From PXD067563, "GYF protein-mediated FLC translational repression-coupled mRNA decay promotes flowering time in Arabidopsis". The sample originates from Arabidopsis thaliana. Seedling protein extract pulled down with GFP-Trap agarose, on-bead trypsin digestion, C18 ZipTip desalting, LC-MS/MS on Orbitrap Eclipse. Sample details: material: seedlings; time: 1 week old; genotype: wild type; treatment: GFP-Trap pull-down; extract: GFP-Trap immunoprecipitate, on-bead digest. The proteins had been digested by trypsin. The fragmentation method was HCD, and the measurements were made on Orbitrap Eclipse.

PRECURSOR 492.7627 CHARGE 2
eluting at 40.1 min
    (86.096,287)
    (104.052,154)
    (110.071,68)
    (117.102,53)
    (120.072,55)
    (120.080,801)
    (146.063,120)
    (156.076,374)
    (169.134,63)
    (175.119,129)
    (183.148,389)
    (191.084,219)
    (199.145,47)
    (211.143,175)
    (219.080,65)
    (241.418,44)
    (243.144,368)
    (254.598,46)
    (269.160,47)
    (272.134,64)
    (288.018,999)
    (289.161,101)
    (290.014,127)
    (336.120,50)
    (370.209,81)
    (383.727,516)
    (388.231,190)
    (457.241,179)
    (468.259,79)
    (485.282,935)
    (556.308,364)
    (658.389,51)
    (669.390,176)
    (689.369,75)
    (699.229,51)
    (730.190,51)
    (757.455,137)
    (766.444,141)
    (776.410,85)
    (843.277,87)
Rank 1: MSPLVSTLH
Match confidence: 99%
Close rivals: n/a
Explained intensity: 33%; Observed mass: 983.511 Da; Cleavage: one end was not made by the enzyme
Ion assignments: [(156.08, "y1"), (269.16, "y2"), (370.21, "y3"), (457.24, "y4"), (556.31, "y5"), (669.39, "y6"), (766.44, "y7"), (383.73, "y7 2+"), (219.08, "b2"), (191.08, "a2"), (86.10, "immonium L/I"), (104.05, "immonium M"), (110.07, "immonium H")]